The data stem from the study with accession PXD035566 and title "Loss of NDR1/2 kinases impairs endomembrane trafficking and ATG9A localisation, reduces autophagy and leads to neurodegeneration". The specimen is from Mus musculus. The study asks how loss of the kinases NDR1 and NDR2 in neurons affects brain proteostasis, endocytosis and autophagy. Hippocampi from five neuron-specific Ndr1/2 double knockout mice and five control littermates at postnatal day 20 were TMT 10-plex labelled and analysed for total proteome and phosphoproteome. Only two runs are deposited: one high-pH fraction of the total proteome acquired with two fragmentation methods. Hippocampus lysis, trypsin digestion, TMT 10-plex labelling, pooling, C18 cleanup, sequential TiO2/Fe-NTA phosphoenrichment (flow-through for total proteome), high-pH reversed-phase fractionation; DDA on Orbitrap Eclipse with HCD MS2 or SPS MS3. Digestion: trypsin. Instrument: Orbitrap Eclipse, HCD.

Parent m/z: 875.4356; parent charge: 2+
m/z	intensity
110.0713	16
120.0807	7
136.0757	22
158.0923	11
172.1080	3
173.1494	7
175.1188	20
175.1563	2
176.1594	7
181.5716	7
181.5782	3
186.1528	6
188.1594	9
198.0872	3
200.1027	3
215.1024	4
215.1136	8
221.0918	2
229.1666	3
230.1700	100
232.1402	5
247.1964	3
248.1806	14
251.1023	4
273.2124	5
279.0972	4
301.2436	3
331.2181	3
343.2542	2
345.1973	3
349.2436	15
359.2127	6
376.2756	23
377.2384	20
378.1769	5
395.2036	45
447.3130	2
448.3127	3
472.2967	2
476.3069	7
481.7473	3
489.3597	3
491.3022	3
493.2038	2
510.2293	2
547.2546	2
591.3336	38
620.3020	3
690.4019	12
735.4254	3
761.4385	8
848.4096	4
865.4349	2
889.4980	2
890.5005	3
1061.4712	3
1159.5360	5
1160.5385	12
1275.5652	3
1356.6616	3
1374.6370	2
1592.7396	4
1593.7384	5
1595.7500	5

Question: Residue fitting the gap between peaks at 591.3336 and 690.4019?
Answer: The separation is 99.0683, consistent with valine (V) at residue mass 99.0684.

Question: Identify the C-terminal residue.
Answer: Arginine (R)

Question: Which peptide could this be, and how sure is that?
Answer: (tmt)-FVDVAQSTYDYGR (0.99)

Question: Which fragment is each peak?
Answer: immonium F = 120.08 | immonium Y = 136.08 | y1-NH3 = 158.09 | int(AQ-CO) = 172.11 | y1 = 175.12 | int(AQ) = 200.10 | int(VD) = 215.10 | y2-NH3 = 215.11 | int(YG) = 221.09 | tag ion = 230.17 | y2 = 232.14 | int(YD-CO) = 251.10 | int(YD) = 279.10 | a1 = 349.24 | b1 = 377.24 | y3-NH3 = 378.18 | y3 = 395.20 | a2 = 448.31 | b2 = 476.31 | y4-NH3 = 493.20 | y4 = 510.23 | b3 = 591.33 | b4 = 690.40 | b5 = 761.44 | b6 = 889.50 | y10 = 1159.54